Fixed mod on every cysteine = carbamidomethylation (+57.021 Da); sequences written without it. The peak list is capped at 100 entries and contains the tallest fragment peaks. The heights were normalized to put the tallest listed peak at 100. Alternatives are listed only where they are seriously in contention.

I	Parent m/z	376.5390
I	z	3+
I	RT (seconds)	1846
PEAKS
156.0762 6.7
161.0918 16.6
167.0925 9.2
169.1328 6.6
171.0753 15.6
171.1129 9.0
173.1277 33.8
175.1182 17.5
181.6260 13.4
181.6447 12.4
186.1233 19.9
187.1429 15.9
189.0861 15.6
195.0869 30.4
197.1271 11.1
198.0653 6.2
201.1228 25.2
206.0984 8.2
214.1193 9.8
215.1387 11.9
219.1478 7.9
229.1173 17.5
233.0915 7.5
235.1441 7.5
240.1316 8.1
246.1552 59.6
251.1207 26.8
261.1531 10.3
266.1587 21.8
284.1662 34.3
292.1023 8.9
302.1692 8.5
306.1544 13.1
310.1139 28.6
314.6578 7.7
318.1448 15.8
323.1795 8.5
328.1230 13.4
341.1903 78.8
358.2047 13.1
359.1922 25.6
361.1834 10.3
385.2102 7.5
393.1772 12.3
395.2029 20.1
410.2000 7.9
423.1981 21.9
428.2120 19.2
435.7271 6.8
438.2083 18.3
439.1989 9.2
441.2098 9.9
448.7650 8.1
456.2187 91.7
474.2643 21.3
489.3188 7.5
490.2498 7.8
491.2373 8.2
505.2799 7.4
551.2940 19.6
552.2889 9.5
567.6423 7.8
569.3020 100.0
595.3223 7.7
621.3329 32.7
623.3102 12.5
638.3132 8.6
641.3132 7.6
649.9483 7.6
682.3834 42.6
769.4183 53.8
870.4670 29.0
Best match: SGLTSLLDGHK - 0.99
Elemental formula: C48H82N14O17; Explained intensity: 46%; Bonds covered: 7 of 10; Precursor neutral mass: 1126.595 Da
Identified fragments:
y2: 284.1662
y3: 341.1903
y4: 456.2187
y5: 569.3020
y6: 682.3834
y7: 769.4183
y7++: 385.2102
y8: 870.4670
b4: 359.1922
y2-H2O: 266.1587
y3-H2O: 323.1795
y4-H2O: 438.2083
y4-NH3: 439.1989
y5-H2O: 551.2940
b3-H2O: 240.1316
b5-H2O: 428.2120
LTS internal: 302.1692
DGH internal: 310.1139
LDGH internal: 423.1981

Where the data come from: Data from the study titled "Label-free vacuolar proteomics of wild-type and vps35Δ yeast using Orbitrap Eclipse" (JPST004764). Taxon: Saccharomyces cerevisiae. The sample: strain: BY4741; material: isolated vacuoles; genotype: vps35 deletion; time: stationary phase. Proteolysis: trypsin. Fragmentation by HCD; spectra measured on Orbitrap Eclipse.